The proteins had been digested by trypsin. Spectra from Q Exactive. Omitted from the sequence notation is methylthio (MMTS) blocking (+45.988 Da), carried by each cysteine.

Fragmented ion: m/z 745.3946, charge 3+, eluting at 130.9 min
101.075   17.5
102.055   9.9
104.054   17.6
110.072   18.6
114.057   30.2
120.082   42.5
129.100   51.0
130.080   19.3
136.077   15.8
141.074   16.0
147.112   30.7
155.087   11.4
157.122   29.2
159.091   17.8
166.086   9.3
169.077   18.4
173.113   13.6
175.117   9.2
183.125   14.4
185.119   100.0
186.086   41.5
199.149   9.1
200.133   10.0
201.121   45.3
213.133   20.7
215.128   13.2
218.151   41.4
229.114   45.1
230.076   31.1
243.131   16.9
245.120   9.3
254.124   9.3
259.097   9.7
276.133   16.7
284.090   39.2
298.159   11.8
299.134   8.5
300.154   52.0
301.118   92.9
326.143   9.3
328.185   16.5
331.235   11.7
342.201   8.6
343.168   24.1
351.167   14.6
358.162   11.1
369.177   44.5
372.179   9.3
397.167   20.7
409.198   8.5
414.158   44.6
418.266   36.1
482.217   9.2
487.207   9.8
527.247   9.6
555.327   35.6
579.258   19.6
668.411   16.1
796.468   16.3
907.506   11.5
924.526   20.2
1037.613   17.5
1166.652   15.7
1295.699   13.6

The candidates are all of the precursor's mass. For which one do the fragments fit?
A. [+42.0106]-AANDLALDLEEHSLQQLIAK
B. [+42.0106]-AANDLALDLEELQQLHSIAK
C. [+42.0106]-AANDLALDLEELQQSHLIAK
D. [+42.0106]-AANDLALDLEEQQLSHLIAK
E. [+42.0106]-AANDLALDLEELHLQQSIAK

Pick B, [+42.0106]-AANDLALDLEELQQLHSIAK. Series b and y, matched ions: 10 for A, 15 for B, 13 for C, 11 for D and 12 for E.

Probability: 0.99
Identified fragments:
y1 +K 147.112
y2 +A 218.151
y3 +I 331.235
y4 +S 418.266
y5 +H 555.327
y6 +L 668.411
y7 +Q 796.468
y8 +Q 924.526
y9 +L 1037.613
y10 +E 1166.652
y11 +E 1295.699
b1 +[+42.0106]-A 114.057
b3 +AN 299.134
b4 +D 414.158
b5 +L 527.247
y2-NH3 201.121
y8-NH3 907.506
int DLA 300.154
int LDL 342.201
int DLE 358.162
int LEE 372.179
int DLEE 487.207
immonium E 102.055
immonium H 110.072